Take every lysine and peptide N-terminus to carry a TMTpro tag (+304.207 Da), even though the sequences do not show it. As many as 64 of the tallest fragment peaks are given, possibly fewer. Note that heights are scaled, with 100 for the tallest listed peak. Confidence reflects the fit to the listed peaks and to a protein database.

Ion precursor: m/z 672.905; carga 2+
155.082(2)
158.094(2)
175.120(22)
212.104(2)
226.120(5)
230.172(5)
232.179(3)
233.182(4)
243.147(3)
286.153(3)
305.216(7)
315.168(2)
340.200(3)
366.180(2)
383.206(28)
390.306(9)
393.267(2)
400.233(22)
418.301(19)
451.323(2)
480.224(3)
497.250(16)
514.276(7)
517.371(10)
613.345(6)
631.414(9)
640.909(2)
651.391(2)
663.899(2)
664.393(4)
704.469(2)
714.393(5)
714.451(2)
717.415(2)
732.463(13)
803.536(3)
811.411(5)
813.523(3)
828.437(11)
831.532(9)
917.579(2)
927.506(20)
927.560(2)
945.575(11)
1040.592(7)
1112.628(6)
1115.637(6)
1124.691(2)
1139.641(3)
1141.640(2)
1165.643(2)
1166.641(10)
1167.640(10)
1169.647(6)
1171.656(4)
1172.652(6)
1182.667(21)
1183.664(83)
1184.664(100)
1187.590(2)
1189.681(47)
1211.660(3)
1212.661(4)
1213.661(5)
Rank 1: LVNTVNPGAR, 99%
Calculated monoisotopic mass: 1343.7846 Da; Matched intensity: 41%; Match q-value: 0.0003; Organism: Mus musculus; Precursor neutral mass: 1343.795 Da; Order not fixed by the main ion series: P7-A9
Ions assigned:
m/z 175.120: y1 +R
m/z 400.233: y4 +PGA
m/z 514.276: y5 +N
m/z 613.345: y6 +V
m/z 714.393: y7 +T
m/z 828.437: y8 +N
m/z 927.506: y9 +V
m/z 418.301: b1 +L
m/z 517.371: b2 +V
m/z 631.414: b3 +N
m/z 732.463: b4 +T
m/z 831.532: b5 +V
m/z 945.575: b6 +N
m/z 158.094: y1-NH3
m/z 286.153: y3-NH3
m/z 383.206: y4-NH3
m/z 497.250: y5-NH3
m/z 811.411: y8-NH3
m/z 714.451: b4-H2O
m/z 813.523: b5-H2O
m/z 927.560: b6-H2O
m/z 390.306: a1
m/z 704.469: a4
m/z 803.536: a5
m/z 917.579: a6
m/z 663.899: p-H2O 2+
m/z 664.393: p-NH3 2+
m/z 226.120: PGA internal
m/z 315.168: VNT internal
m/z 305.216: tag ion

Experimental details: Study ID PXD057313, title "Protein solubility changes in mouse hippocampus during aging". The material is from Mus musculus. Recorded for this sample: run type: fraction series; material: hippocampus; fraction: 1. The protease here was trypsin. How were the spectra acquired? On Orbitrap Exploris 480, using HCD.